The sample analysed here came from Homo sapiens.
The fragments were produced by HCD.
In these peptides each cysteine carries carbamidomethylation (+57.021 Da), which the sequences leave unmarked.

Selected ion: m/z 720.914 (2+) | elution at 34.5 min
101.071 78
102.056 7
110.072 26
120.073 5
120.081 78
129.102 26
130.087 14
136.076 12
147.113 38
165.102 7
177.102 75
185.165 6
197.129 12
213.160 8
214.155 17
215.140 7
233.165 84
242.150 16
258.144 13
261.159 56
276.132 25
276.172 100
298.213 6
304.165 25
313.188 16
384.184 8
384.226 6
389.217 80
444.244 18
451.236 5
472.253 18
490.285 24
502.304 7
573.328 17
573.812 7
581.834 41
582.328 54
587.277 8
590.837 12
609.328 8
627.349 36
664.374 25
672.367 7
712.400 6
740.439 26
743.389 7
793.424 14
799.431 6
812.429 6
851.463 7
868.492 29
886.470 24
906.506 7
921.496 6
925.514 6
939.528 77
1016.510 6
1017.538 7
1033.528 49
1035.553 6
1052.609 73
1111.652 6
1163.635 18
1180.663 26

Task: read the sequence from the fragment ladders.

Neutral precursor mass: 1439.813 Da, from m/z 720.914 at charge 2+.

y ladder (C-terminus first), start = water + proton (19.018):
y1 147.113: +128.095 = K
y ion 490.285: +343.172 = an unread stretch
y ion 627.349: +137.064 = H
y ion 740.439: +113.090 = L/I
y ion 868.492: +128.053 = Q
y ion 939.528: +71.036 = A
y ion 1180.663: +241.135 = maybe L/I + Q; order not shown
From the final y ion to the full peptide (MH+): 260.16 = maybe F + L/I; order not shown

Take a proton (1.007) as the start and read the b series from the N-terminus:
b2 261.159: +260.152 = maybe F + L/I; order not shown
b3 389.217: +128.058 = Q
b4 502.304: +113.087 = L/I
b ion 1052.609: +550.305 = an unread stretch
Last b ion to MH+ minus water: 370.20 = an unread stretch

b 1052.609 plus y 490.285 differs from the neutral mass plus two protons by 101.07 = T
b 1052.609 plus y 147.113 differs from the neutral mass plus two protons by 242.11 = maybe N + Q; order not shown

Reading, N- to C-terminus: <gap 260.152>QLAQLHT<gap 242.11>K (unresolved stretches are given as masses). L = Leu or Ile.

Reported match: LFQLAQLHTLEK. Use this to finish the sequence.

260.152 = LF (calculated 260.152)
242.11 = LE (calculated 242.127)
Peptide mass: 1439.814 Da (calculated).

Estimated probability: 99%
Interpreted peaks:
  147.113 y_1
  490.285 y_4
  627.349 y_5
  740.439 y_6
  868.492 y_7
  939.528 y_8
  1180.663 y_10
  590.837 y_10^2
  664.374 y_11^2
  261.159 b_2
  389.217 b_3
  502.304 b_4
  1052.609 b_9
  129.102 y_1-H2O
  130.087 y_1-NH3
  258.144 y_2-H2O
  609.328 y_5-H2O
  851.463 y_7-NH3
  1163.635 y_10-NH3
  581.834 y_10-H2O^2
  582.328 y_10-NH3^2
  1035.553 b_9-NH3
  233.165 a_2
  712.400 p-NH3^2
  197.129 int. TL-H2O
  214.155 int. QL-CO
  215.140 int. TL
  242.150 int. QL
  313.188 int. QLA
  101.071 Imm-Q
  102.056 Imm-E
  110.072 Imm-H
  120.081 Imm-F